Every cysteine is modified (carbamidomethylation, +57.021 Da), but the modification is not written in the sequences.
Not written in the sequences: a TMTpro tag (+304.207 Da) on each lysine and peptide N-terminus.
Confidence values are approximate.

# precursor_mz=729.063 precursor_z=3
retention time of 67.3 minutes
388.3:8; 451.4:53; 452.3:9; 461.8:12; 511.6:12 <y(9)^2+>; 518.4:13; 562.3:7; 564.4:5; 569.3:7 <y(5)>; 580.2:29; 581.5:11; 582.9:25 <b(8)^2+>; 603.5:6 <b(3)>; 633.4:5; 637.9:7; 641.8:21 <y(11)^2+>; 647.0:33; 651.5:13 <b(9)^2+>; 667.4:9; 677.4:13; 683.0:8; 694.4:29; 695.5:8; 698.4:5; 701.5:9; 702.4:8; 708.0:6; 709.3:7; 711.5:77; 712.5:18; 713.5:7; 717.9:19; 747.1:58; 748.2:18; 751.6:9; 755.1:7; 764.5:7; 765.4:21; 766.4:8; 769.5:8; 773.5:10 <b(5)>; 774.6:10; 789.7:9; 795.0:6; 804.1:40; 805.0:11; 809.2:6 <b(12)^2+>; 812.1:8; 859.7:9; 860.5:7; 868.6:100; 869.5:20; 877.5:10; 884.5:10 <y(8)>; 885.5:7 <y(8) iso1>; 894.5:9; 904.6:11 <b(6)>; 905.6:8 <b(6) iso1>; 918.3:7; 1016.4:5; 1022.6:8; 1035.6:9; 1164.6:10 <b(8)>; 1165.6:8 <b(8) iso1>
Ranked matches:
1) NLALGMPYHGEEPLALR [90%]
Cleavages seen: 6 of 16
Organism: Homo sapiens
Precursor neutral mass: 2184.167 Da
Order taken from the database: N1-A3, L4-G5, P7-Y8, G10-E12, P13-R17

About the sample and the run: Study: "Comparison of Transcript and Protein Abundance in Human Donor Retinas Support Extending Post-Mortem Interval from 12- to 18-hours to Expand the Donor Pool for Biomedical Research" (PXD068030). organism=Homo sapiens. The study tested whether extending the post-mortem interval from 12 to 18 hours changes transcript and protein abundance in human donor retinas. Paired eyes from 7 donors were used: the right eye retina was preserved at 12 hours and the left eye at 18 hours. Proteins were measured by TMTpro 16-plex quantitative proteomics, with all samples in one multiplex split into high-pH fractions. Sample details: material: retina (macular punch inferior to fovea); mixed in multiplex: post-mortem interval 12 h and 18 h, 7 donors; fraction: high pH fraction 27% acetonitrile. Protein digestion was performed with trypsin. Fragmentation: CID; instrument: Orbitrap Eclipse. Fragment m/z values are accurate only to about 0.5.